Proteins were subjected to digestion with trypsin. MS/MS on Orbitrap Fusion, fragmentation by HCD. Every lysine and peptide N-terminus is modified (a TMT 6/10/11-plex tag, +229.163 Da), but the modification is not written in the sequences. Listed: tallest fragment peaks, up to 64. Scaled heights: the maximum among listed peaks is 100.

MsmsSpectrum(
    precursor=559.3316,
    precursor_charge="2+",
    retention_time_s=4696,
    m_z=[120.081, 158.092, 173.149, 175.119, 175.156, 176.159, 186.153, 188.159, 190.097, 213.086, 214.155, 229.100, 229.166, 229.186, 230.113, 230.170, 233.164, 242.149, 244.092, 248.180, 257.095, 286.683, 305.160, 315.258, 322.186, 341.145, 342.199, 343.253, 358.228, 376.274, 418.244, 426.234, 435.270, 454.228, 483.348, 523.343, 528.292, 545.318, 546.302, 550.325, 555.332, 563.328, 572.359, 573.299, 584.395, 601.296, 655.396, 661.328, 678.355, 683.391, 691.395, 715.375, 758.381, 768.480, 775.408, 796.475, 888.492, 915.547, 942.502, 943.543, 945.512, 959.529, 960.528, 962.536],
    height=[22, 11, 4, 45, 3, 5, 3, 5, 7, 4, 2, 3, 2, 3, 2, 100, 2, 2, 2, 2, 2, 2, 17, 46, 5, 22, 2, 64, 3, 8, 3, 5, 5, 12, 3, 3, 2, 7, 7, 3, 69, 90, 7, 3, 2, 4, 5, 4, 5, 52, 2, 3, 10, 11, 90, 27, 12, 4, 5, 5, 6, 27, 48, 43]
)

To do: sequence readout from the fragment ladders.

The precursor at m/z 559.3316 with charge 2+ has a neutral mass of 1116.649 Da.

y fragments, read from the C-terminus, starting with one water and one proton (19.018):
y1 175.119: +156.101 = R
y2 322.186: +147.067 = F
y3 435.270: +113.084 = L/I
y4 563.328: +128.058 = Q
y5 678.355: +115.027 = D
y6 775.408: +97.053 = P
MH+ minus the last y ion: 342.25 = L/I with the terminal +229.16

b ions, from the N-terminus, starting at a proton (1.007):
b1 343.253: +342.246 = L/I with the terminal +229.16
b3 555.332: +212.079 = a gap consistent with D + P
b4 683.391: +128.059 = Q
b5 796.475: +113.084 = L/I
b6 943.543: +147.068 = F
Step from the final b ion to the whole peptide (MH+ - H2O): 156.10 = R

The matching peptide is LPDQLFR; 1116.649 Da is its calculated mass. The masses do not tell L from I, so that choice is not read from the ladders.

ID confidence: 99%
Assigned peaks: Imm-F (120.081), y1-NH3 (158.092), y1 (175.119), int PD (213.086), int QL-CO (214.155), whole tag (230.170), int QL (242.149), int DQ (244.092), y2-NH3 (305.160), a1 (315.258), y2 (322.186), int PDQ (341.145), b1 (343.253), y3-NH3 (418.244), y3 (435.270), int PDQL (454.228), y4-H2O (545.318), y4-NH3 (546.302), p-H2O²⁺ (550.325), b3 (555.332), y4 (563.328), int PDQLF (601.296), a4 (655.396), y5-NH3 (661.328), y5 (678.355), b4 (683.391), y6-NH3 (758.381), a5 (768.480), y6 (775.408), b5 (796.475), a6 (915.547), b6 (943.543)